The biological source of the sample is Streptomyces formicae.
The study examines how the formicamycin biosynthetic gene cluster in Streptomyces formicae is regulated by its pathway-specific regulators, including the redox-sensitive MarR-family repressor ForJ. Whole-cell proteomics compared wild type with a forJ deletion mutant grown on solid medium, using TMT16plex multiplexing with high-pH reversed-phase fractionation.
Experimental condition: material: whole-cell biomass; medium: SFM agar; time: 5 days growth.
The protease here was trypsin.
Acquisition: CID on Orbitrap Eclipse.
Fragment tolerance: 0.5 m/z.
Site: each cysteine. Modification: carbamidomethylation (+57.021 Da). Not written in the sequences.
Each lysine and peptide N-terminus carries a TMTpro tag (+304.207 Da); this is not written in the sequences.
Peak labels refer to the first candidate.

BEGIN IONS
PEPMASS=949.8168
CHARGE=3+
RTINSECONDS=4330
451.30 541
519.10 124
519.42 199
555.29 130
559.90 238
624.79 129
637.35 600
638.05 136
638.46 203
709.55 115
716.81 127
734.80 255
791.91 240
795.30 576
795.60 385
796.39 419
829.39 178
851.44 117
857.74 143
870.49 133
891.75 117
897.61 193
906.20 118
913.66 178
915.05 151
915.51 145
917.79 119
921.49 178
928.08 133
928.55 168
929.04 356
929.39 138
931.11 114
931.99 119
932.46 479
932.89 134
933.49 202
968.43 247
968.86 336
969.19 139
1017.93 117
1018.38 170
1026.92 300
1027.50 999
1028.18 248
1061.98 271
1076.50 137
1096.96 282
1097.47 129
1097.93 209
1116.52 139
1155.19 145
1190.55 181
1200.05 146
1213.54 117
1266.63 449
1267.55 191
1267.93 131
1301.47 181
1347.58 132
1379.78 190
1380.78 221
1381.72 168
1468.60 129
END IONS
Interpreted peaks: [(451.30, "y1 +K"), (637.35, "y3 +GE"), (795.30, "y5 +SA"), (1468.60, "y12"), (734.80, "y12++"), (891.75, "y15++ +TVI"), (1116.52, "y19++"), (519.42, "b2 +TL"), (1266.63, "b9"), (1379.78, "b10 +I"), (1027.50, "b17++"), (1267.55, "b9 isotope")]
Likeliest peptide: TLPDGYDTVIDDEGTGVSAGEK - 0.90
Elemental formula: C110[13C]14H197N25[15N]4O46; Calculated mass: 2846.4319 Da; Precursor error: -1.2 ppm; Order taken from the database: T1-L2, D4-D7, T8-V9, D11-V17, S18-A19, G20-E21